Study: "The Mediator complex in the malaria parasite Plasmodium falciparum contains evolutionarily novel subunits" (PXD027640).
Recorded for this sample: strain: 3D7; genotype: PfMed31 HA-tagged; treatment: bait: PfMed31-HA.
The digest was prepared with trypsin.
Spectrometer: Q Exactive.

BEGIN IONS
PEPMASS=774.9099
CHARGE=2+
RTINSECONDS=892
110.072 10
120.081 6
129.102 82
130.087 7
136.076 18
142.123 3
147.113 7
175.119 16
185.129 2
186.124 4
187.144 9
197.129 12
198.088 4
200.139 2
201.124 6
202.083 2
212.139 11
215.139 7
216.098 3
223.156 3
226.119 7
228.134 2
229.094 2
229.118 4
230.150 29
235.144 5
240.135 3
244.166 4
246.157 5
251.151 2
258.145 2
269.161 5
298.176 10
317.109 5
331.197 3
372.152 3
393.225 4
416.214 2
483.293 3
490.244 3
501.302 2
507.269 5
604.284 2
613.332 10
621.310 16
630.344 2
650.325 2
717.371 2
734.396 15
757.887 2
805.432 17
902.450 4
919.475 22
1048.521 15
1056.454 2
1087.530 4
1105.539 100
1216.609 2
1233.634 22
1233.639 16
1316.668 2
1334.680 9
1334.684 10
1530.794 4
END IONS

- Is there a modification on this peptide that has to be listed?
  No.

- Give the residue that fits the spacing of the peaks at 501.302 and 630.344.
  Difference 129.042, in line with glutamate (E) (residue mass 129.043).

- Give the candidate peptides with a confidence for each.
  LTTKGENAINNFAR
Posterior probability: 99%
Alternative assignments: none

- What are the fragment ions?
  120.08 imm. F
175.12 y1
185.13 AI internal
186.12 KG internal
187.14 a2
197.13 b2-18
200.14 IN-28 internal
212.14 TK-18 internal
215.14 b2
228.13 IN internal
229.09 NN internal
230.15 TK internal
246.16 y2
298.18 b3-18
331.20 TTK internal
372.15 GENA internal
393.23 y3
416.21 TKGE internal
483.29 b5-18
490.24 y4-17
501.30 b5
507.27 y4
604.28 y5-17
621.31 y5
630.34 b6
717.37 y6-17
734.40 y6
805.43 y7
902.45 y8-17
919.48 y8
1048.52 y9
1087.53 y10-18
1105.54 y10
1216.61 y11-17
1233.63 y11
1316.67 y12-18
1334.68 y12

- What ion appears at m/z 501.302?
  What appears at m/z 501.302 is b5, namely the first 5 residues (LTTKG), charge 1+.